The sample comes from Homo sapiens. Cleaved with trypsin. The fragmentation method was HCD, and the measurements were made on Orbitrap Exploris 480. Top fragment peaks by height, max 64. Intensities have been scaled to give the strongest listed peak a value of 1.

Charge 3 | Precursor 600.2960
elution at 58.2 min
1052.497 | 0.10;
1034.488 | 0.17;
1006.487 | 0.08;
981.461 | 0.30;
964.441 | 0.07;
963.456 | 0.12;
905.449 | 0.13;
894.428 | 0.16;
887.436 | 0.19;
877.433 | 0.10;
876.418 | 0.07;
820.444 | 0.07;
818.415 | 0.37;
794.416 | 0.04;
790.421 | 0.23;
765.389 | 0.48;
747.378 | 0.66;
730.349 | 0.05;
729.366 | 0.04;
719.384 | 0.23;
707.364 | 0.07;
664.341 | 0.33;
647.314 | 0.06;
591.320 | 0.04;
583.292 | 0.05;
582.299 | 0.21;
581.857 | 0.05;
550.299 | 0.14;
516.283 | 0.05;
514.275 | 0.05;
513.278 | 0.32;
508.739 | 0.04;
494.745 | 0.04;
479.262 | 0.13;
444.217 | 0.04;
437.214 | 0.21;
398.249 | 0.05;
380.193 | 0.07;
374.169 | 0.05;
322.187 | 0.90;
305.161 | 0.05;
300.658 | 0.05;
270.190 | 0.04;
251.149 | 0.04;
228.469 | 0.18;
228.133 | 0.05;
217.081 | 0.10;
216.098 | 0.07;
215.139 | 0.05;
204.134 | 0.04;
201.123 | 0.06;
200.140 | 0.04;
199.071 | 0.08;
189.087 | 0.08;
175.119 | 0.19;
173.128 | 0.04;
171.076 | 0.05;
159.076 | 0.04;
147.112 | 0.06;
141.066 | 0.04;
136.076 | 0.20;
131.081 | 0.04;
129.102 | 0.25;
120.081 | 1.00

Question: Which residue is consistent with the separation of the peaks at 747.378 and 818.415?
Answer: The gap amounts to 71.037; the matching residue is alanine (A) at residue mass 71.037.

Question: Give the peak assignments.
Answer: 175.119 y1 +R, 322.187 y2 +F, 437.214 y3 +D, 550.299 y4 +L, 664.341 y5 +N, 765.389 y6 +T, 894.428 y7 +E, 981.461 y8 +S, 1052.497 y9 +A, 270.190 b2 +RL, 398.249 b3 +Q, 513.278 b4 +D, 300.658 b5^2+ +S, 747.378 b6 +F, 818.415 b7 +A, 905.449 b8 +S, 1034.488 b9 +E, 305.161 y2-17, 647.314 y5-17, 876.418 y7-18, 963.456 y8-18, 964.441 y8-17, 582.299 b5-18, 729.366 b6-18, 730.349 b6-17, 887.436 b8-18, 444.217 b8-18^2+, 508.739 b9-18^2+, 719.384 a6, 790.421 a7, 1006.487 a9, 131.081 internal AS-28, 141.066 internal AS-18, 159.076 internal AS, 189.087 internal SE-28, 199.071 internal SE-18, 200.140 internal NL-28, 216.098 internal TN, 217.081 internal SE, 228.133 internal NL, 120.081 imm. F

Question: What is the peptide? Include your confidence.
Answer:
1. RLQDSFASETNLDFR | high

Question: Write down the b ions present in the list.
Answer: b2, b3, b4, b5, b6, b7, b8 and b9.